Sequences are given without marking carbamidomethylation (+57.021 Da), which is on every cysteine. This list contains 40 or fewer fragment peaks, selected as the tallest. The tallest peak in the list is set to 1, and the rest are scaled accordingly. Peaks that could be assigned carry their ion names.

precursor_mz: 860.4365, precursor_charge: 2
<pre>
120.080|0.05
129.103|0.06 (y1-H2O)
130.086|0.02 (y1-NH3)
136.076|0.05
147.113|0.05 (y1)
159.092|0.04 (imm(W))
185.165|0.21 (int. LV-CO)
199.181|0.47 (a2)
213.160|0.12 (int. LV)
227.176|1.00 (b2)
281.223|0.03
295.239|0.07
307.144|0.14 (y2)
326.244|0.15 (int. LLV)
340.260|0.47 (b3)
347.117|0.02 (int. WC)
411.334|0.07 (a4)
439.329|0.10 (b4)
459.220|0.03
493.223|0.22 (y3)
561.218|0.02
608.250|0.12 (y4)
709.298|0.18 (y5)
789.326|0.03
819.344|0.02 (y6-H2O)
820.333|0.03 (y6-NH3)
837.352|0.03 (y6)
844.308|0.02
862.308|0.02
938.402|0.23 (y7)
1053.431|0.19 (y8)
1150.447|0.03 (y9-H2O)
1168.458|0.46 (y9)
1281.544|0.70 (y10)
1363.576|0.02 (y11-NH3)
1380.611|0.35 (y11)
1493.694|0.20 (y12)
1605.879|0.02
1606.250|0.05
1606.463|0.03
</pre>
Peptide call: ILLVIDDTQTDWCK 99%
Modified residues: only the fixed ones; Molecular formula: C76H122N18O25S; Error: +2.0 ppm; Matched intensity: 93%; Bonds covered: 12 of 13; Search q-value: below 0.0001; Source protein: Putative synapsin (A0A3Q0KL50); Residues: 176-189; Organism: Schistosoma mansoni; Measured neutral mass: 1718.858 Da

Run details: The biological material was derived from Schistosoma mansoni. The sample: material: esophageal fragment; time: adult, 45 days after mouse infection. Digestion was done with trypsin.